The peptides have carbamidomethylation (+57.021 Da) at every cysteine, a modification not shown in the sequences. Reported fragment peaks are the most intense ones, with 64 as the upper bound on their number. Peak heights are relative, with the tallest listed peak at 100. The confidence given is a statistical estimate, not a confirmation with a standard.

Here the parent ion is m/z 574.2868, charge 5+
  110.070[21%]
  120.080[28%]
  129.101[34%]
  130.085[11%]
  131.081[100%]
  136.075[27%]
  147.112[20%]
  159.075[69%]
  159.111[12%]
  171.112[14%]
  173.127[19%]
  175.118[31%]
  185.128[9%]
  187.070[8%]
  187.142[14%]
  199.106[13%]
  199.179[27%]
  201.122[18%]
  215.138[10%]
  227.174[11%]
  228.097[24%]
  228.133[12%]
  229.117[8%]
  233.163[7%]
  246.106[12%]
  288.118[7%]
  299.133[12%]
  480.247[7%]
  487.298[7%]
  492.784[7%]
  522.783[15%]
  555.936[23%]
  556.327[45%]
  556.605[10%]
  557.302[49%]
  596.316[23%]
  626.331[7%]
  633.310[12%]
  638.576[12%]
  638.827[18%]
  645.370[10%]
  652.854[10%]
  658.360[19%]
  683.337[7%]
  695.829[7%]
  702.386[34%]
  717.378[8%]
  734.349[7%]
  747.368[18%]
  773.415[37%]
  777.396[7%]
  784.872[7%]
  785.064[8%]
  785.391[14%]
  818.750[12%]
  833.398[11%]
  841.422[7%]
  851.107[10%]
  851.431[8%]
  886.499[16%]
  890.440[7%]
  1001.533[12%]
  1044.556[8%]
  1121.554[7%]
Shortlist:
1. SASAPTLAETEKETAEHLDLAGASSRPK: 0.90
Monoisotopic mass: 2866.4308 Da | Precursor mass error: -11.6 ppm | Intensity explained: 57% | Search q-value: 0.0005 | Source protein: Isoform 2 of Liprin-beta-1 (PPFIBP1, Q86W92-2) | Species: Homo sapiens | Neutral mass: 2866.398 Da | Order not shown by the fragments: S1-A2, A8-K12, E13-E16, H17-L18, A23-S24, S25-P27
Peak assignments:
Imm-H	110.070
y1-18	129.101
y1-17	130.085
a2	131.081
y1	147.112
b2	159.075
internal-PT-28	171.112
internal-LA	185.128
internal-TL-28	187.142
internal-PT	199.106
internal-LD-28	201.122
internal-TL	215.138
b3-18	228.097
internal-LD	229.117
b3	246.106
b4-18	299.133
y4	487.298
y5-17	557.302
y12^2	626.331
y6	645.370
y7	702.386
y14-18^2	717.378
y21^3	747.368
y8	773.415
y22^3	785.064
y23^3	818.750
y16^2	841.422
y24^3	851.107
y9	886.499
y10	1001.533

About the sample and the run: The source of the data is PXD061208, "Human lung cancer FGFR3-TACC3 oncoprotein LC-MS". The sample originates from Homo sapiens. RIPA lysis, anti-FLAG M2 bead immunoprecipitation, FASP trypsin digestion; nanoLC (C18, 60 min gradient) on Orbitrap Exploris 480 with FAIMS (-40/-60 V), DDA HCD, label-free. Experimental condition: strain: A549; material: cell lysate immunoprecipitate; extract: anti-FLAG immunoprecipitation. Protease used: trypsin. Acquired on Orbitrap Exploris 480 with HCD.